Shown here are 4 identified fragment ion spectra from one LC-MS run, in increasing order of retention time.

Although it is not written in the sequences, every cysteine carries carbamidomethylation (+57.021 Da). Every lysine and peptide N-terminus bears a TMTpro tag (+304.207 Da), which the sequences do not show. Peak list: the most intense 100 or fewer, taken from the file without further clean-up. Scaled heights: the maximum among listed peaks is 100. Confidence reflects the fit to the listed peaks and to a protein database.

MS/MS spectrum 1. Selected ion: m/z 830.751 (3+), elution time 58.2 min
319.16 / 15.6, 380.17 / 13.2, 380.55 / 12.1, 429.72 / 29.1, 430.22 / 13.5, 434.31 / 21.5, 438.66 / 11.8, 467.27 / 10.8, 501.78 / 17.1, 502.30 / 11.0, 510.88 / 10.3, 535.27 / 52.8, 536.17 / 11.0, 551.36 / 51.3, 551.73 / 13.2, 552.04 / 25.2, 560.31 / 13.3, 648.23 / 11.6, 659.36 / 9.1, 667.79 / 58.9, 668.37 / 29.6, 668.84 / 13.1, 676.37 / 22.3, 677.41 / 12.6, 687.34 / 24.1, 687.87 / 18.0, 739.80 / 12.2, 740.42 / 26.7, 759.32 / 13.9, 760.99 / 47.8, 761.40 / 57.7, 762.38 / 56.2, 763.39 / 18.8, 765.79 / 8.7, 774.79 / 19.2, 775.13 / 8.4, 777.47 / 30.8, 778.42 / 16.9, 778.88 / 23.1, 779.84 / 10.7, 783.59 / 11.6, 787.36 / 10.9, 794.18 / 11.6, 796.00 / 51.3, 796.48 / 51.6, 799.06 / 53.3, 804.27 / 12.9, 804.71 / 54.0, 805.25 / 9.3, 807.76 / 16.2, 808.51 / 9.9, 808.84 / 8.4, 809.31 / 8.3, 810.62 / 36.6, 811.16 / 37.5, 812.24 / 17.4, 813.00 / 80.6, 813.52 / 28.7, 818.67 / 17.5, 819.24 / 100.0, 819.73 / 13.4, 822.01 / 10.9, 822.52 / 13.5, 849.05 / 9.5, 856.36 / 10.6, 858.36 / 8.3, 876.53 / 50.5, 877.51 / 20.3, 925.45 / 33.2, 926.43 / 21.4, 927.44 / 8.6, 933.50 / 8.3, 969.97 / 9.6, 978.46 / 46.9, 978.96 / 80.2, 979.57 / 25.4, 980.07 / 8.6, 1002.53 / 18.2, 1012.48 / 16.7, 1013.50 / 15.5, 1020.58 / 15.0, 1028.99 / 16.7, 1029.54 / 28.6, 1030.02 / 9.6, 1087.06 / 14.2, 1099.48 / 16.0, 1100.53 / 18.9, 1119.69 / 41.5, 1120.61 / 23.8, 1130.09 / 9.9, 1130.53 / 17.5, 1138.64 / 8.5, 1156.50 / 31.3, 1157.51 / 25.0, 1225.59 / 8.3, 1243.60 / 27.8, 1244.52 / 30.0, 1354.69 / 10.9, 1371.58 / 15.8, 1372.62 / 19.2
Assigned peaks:
319.16 → y3 +SGR
434.31 → y4 +D
535.27 → y5 +T
762.38 → y7 +NL
925.45 → y8 +Y
1012.48 → y9 +S
1099.48 → y10 +S
1156.50 → y11 +G
1243.60 → y12 +S
1371.58 → y13 +Q
676.37 → b4
777.47 → b5 +T
876.53 → b6 +V
933.50 → b7 +G
1020.58 → b8 +S
1119.69 → b9 +V
667.79 → b11++ +QS
783.59 → b14++ +GSS
978.96 → b17++ +YNL
1028.99 → b18++ +T
1130.09 → b20++ +DS
1002.53 → b8-H2O
560.31 → b3-NH3 or b9++
536.17 → y5 13C
677.41 → b4 13C
763.39 → y7 13C
778.42 → b5 13C
877.51 → b6 13C
926.43 → y8 13C
1120.61 → b9 13C
1157.51 → y11 13C
Candidate: SGQVTVGSVQSGSSYNLTDSGR (secure, 99%)
PTMs: only the fixed ones | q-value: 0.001

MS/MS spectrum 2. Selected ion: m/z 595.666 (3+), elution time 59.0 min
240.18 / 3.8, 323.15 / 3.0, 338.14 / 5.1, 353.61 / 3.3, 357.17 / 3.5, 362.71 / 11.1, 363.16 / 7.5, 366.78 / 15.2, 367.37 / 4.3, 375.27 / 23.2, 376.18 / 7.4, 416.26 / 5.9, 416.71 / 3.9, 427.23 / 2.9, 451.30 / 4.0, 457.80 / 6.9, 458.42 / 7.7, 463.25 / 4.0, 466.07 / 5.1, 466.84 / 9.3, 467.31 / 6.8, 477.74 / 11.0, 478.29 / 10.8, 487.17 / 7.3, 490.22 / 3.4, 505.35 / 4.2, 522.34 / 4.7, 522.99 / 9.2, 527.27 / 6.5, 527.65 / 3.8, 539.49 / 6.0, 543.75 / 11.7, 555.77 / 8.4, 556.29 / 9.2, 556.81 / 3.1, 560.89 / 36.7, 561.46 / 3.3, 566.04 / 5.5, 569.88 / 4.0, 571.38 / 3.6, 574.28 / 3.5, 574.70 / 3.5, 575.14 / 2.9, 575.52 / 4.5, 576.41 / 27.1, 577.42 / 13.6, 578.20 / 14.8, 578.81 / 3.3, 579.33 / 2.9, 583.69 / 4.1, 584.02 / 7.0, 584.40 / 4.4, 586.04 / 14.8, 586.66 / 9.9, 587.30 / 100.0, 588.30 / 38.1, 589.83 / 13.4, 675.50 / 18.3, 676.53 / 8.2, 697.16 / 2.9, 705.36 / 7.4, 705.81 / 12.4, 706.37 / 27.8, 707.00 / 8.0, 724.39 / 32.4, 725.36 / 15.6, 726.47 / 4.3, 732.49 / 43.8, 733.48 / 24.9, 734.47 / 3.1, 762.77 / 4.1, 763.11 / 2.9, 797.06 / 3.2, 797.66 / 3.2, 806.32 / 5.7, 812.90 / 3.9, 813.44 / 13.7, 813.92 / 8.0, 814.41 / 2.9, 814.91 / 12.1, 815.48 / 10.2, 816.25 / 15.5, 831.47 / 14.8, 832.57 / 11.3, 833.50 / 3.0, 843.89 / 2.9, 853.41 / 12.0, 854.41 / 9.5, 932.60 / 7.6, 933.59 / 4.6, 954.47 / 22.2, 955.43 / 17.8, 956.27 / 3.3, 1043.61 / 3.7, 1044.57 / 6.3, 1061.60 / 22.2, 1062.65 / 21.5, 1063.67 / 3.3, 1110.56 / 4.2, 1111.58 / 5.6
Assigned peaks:
375.27 → y3 +ISR
490.22 → y4 +D
587.30 → y5 +P
724.39 → y6 +H
362.71 → y6++
853.41 → y7 +E
427.23 → y7++
954.47 → y8 +T
477.74 → y8++
527.27 → y9++ +V
1110.56 → y10 +G
555.77 → y10++
505.35 → b2 +SL
576.41 → b3 +A
675.50 → b4 +V
732.49 → b5 +G
831.47 → b6 +V
932.60 → b7 +T
466.84 → b7++
1061.60 → b8 +E
705.81 → b11++ +HPD
813.44 → b6-H2O
1043.61 → b8-H2O
589.83 → parent-H2O+++
376.18 → y3 13C
577.42 → b3 13C
588.30 → y5 13C
676.53 → b4 13C
725.36 → y6 13C
733.48 → b5 13C
933.59 → b7 13C
Candidate: SLAVGVTEHPDISR (secure, 99%)
PTMs: only the fixed ones | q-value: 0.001

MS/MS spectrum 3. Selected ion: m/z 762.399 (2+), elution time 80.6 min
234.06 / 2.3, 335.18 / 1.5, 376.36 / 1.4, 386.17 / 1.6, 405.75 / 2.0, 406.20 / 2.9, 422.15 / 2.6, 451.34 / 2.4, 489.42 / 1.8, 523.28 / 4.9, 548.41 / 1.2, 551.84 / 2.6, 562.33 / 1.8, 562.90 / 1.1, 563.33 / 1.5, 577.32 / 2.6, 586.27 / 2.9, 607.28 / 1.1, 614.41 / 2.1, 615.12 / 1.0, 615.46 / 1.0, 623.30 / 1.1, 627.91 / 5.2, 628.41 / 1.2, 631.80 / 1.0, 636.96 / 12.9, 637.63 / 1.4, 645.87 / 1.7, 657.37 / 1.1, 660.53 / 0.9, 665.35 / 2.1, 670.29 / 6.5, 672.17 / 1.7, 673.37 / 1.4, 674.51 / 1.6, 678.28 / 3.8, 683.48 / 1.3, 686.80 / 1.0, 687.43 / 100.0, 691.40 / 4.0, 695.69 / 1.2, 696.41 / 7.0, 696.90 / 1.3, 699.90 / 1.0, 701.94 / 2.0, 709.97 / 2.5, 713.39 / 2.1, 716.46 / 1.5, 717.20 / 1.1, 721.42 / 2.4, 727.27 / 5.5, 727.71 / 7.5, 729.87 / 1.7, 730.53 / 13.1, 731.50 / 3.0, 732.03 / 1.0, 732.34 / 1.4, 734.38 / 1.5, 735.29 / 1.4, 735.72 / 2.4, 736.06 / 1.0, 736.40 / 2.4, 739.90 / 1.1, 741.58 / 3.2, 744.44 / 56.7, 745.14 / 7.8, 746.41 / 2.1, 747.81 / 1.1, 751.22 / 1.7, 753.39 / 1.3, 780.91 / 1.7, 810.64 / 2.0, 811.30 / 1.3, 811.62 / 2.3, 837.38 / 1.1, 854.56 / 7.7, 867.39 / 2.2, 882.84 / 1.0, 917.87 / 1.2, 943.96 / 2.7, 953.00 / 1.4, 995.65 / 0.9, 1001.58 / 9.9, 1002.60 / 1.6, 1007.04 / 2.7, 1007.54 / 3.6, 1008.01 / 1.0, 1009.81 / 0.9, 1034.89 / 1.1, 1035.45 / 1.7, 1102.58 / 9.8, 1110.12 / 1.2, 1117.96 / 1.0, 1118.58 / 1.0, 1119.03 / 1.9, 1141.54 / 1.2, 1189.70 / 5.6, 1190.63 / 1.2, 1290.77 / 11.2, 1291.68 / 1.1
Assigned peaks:
234.06 → y2 +TN
422.15 → y4 +ST
523.28 → y5 +T
670.29 → y6 +F
691.40 → b4
854.56 → b5 +Y
1001.58 → b6 +F
1102.58 → b7 +T
1189.70 → b8 +S
1290.77 → b9 +T
1002.60 → b6 13C
1190.63 → b8 13C
1291.68 → b9 13C
Candidate: ALTTYFTSTTN (probable, 90%)
PTMs: only the fixed ones | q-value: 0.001

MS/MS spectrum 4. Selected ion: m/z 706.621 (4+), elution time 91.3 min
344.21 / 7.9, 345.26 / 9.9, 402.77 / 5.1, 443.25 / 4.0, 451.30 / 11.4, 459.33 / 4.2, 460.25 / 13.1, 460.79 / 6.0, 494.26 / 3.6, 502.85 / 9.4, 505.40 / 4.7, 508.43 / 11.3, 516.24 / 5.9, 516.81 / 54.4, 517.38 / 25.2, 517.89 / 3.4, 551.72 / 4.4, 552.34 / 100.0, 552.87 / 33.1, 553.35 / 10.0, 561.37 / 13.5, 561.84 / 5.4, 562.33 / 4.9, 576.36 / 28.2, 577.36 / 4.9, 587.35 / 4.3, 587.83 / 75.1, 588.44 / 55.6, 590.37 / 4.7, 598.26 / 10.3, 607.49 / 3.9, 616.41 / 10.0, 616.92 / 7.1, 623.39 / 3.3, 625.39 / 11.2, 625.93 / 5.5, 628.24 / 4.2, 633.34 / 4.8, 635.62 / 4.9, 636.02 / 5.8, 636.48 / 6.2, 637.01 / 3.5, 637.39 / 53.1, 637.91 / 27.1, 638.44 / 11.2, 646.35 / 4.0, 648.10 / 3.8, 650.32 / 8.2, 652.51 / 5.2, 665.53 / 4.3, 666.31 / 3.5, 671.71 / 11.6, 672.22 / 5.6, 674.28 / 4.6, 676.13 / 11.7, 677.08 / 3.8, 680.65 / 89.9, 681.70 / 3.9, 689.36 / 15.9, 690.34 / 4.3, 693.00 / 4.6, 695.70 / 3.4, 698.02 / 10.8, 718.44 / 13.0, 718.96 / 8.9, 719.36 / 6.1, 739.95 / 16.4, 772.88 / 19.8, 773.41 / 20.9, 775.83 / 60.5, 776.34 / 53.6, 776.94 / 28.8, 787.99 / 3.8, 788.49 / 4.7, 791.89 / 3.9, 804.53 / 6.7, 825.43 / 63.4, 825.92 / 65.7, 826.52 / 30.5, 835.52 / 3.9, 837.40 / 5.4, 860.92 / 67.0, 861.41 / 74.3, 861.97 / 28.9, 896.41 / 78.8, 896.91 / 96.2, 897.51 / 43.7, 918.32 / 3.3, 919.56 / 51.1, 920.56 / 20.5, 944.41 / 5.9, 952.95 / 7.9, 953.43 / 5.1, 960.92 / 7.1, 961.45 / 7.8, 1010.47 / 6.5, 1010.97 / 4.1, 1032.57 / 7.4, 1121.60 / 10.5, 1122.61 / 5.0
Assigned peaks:
1121.60 → y11
561.37 → y11++
625.39 → y12++ +Q
718.44 → y13++ +W
775.83 → y14++ +D
825.43 → y15++ +V
861.41 → y16++ +A
896.91 → y17++ +A
598.26 → y17+++
505.40 → b2 +SI
576.36 → b3 +A
689.36 → b4 +L
804.53 → b5 +D
919.56 → b6 +D
1032.57 → b7 +I
616.41 → y12-H2O++
577.36 → b3 13C
690.34 → b4 13C
920.56 → b6 13C
1122.61 → y11 13C
Candidate: SIALDDIAAVDWQPAGGLEN(deam)GHLR (probable, 85%) or something unlisted (outside chance, 15%)
PTMs: deamidation on N20 | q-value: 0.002

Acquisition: Organism(s): Streptomyces formicae. Proteolysis: trypsin. Spectra were acquired by CID fragmentation; the instrument was Orbitrap Eclipse. Low-resolution MS/MS; allow 0.5 m/z on fragment masses.